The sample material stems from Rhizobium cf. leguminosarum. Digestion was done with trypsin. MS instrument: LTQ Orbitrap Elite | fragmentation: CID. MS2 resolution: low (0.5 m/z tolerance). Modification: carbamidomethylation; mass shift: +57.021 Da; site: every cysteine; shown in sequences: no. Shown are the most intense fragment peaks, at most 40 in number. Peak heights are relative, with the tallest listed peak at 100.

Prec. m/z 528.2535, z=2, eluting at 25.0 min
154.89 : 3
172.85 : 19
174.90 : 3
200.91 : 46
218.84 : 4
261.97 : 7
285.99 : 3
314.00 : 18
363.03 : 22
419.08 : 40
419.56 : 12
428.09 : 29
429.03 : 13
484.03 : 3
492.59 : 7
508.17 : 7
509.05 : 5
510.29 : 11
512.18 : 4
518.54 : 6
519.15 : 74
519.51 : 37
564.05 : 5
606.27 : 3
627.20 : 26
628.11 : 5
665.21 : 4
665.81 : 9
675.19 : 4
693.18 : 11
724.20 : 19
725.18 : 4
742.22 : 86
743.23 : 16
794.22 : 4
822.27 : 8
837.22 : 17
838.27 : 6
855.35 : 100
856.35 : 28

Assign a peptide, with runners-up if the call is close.
AEIDTYTSR 99%

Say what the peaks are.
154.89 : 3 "?"
172.85 : 19 "a2"
174.90 : 3 "y1"
200.91 : 46 "b2"
218.84 : 4 "?"
261.97 : 7 "y2"
285.99 : 3 "a3"
314.00 : 18 "b3"
363.03 : 22 "y3"
419.08 : 40 "y7-H2O++"
419.56 : 12 "?"
428.09 : 29 "y7++"
429.03 : 13 "?"
484.03 : 3 "?"
492.59 : 7 "y8++"
508.17 : 7 "y4-H2O"
509.05 : 5 "?"
510.29 : 11 "?"
512.18 : 4 "b5-H2O"
518.54 : 6 "?"
519.15 : 74 "precursor-H2O++"
519.51 : 37 "?"
564.05 : 5 "?"
606.27 : 3 "?"
627.20 : 26 "y5"
628.11 : 5 "y5 M+1"
665.21 : 4 "a6"
665.81 : 9 "?"
675.19 : 4 "b6-H2O"
693.18 : 11 "b6"
724.20 : 19 "y6-H2O"
725.18 : 4 "?"
742.22 : 86 "y6"
743.23 : 16 "y6 M+1"
794.22 : 4 "b7"
822.27 : 8 "?"
837.22 : 17 "y7-H2O"
838.27 : 6 "?"
855.35 : 100 "y7"
856.35 : 28 "y7 M+1"

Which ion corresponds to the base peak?
The m/z 855.35 peak is y7, meaning the last 7 residues (IDTYTSR), charge 1+.

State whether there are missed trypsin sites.
None.